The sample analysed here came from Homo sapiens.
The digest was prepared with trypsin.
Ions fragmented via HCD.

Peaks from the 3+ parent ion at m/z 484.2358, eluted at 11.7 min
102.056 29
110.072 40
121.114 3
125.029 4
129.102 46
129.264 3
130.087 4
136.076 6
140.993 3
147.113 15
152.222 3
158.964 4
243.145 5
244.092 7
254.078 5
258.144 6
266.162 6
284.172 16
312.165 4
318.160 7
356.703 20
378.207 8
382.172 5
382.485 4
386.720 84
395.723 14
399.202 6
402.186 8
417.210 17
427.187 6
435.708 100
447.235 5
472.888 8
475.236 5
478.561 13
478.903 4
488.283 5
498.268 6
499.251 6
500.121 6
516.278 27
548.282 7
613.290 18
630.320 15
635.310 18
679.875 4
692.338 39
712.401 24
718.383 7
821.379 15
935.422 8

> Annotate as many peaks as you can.
147.113 y1, 284.172 y2, 447.235 y3, 548.282 y4, 635.310 y5, 318.160 y5^2+, 692.338 y6, 821.379 y7, 935.422 y8, 243.145 b2, 417.210 b4, 516.278 b5, 630.320 b6, 129.102 y1-H2O, 130.087 y1-NH3, 266.162 y2-H2O, 402.186 y7-H2O^2+, 312.165 b3-H2O, 399.202 b4-H2O, 498.268 b5-H2O, 499.251 b5-NH3, 613.290 b6-NH3, 488.283 a5, 478.561 precursor-NH3^3+, 244.092 int(NE), 102.056 immonium E, 110.072 immonium H, 136.076 immonium Y

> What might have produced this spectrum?
1) KNSSVNEGSTYHK 99%

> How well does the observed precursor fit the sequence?
Error +0.5 ppm vs. calculated m/z 484.2355.

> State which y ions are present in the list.
y1, y2, y3, y4, y5, y6, y7 and y8.